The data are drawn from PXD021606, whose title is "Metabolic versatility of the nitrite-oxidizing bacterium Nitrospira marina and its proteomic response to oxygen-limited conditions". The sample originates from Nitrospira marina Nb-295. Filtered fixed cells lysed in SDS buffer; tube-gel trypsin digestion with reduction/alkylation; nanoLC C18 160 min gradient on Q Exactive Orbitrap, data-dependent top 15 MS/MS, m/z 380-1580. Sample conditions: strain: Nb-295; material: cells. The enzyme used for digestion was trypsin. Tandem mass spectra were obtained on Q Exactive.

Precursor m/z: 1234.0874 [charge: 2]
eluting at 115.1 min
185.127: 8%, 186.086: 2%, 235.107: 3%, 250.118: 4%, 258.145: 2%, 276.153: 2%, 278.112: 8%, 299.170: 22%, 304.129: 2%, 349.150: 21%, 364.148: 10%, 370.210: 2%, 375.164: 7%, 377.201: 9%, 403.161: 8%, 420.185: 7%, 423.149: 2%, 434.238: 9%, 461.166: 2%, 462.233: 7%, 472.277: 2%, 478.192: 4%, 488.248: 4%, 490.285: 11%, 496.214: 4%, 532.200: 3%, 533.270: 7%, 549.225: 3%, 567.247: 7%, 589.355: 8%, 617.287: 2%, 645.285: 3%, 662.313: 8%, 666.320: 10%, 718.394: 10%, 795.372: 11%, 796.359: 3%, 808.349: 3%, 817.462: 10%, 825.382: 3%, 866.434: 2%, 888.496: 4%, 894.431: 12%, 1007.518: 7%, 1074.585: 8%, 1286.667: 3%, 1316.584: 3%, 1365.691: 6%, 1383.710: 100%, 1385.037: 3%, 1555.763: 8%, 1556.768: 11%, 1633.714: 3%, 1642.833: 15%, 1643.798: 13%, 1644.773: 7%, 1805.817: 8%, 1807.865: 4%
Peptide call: LANYAEYSGDPPDWAVEVLTEK
Probability: 99%
Modified residues: none
Chemical formula: C112H163N25O38
Theoretical neutral mass: 2466.1591 Da
Explained intensity: 75%
Bond coverage: 17 of 21
Observed mass: 2466.160 Da
Assignments:
m/z 276.153: y2
m/z 377.201: y3
m/z 490.285: y4
m/z 589.355: y5
m/z 718.394: y6
m/z 817.462: y7
m/z 888.496: y8
m/z 1074.585: y9
m/z 1286.667: y11
m/z 1383.710: y12
m/z 1555.763: y14
m/z 185.127: b2
m/z 299.170: b3
m/z 462.233: b4
m/z 533.270: b5
m/z 662.313: b6
m/z 825.382: b7
m/z 258.145: y2-H2O
m/z 472.277: y4-H2O
m/z 1365.691: y12-H2O
m/z 894.431: y16-H2O++
m/z 645.285: b6-NH3
m/z 808.349: b7-NH3
m/z 434.238: a4
m/z 186.086: internal AN
m/z 235.107: internal YA
m/z 250.118: internal NY-CO
m/z 278.112: internal NY
m/z 349.150: internal ANY
m/z 364.148: internal YAE
m/z 420.185: internal ANYA
m/z 423.149: internal YSGD
m/z 478.192: internal NYAE
m/z 496.214: internal PPDW
m/z 666.320: internal PPDWAV
m/z 1556.768: y14 isotope